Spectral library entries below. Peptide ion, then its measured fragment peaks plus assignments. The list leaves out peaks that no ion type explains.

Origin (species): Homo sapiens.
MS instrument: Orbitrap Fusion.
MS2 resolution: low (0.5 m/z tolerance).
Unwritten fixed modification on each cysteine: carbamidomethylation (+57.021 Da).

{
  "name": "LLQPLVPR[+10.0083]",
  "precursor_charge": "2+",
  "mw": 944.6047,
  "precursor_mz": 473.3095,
  "mz_values": [167.04, 185.10, 199.14, 209.05, 227.09, 264.06, 282.13, 296.21, 381.19, 494.29, 591.36, 592.32, 702.37, 719.43, 720.39],
  "intensity_values": [9, 38, 29, 8, 15, 16, 27, 11, 8, 10, 100, 25, 13, 14, 6],
  "label": ["y1-H2O", "y1", "a2", "b2-H2O", "b2", "y2-H2O", "y2", "y5²⁺", "y3", "y4", "y5", "y5 isotope", "y6-NH3", "y6", "y6 isotope"]
}
Confidence in the match: 99%

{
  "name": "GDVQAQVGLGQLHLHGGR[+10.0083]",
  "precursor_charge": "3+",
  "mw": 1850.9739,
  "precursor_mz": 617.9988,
  "mz_values": [155.06, 173.12, 185.06, 242.12, 244.09, 272.14, 282.17, 299.23, 382.21, 400.31, 436.24, 437.34, 454.19, 471.18, 492.89, 549.34, 550.30, 577.74, 627.40, 686.38, 687.39, 691.40, 726.73, 799.45, 800.45, 927.49, 984.47, 985.50, 1097.64, 1154.60, 1155.58, 1253.72, 1254.63],
  "intensity_values": [14, 18, 35, 13, 23, 26, 11, 79, 17, 27, 100, 16, 14, 17, 62, 94, 26, 68, 70, 90, 25, 15, 32, 50, 23, 16, 68, 34, 18, 68, 31, 27, 12],
  "label": ["b2-H2O", "b2", "y1", "y2", "a3", "b3", "y3-NH3", "y3", "b4-H2O", "y7²⁺ or b4", "y4", "y4 isotope", "b5-NH3 or b10-H2O²⁺", "b5", "y9²⁺", "y5", "y5 isotope", "y11²⁺", "y12²⁺", "y6", "y6 isotope", "y13²⁺", "y14²⁺", "y7", "y7 isotope", "y8", "y9", "y9 isotope", "y10", "y11", "y11 isotope", "y12", "y12 isotope"]
}
Confidence in the match: 99%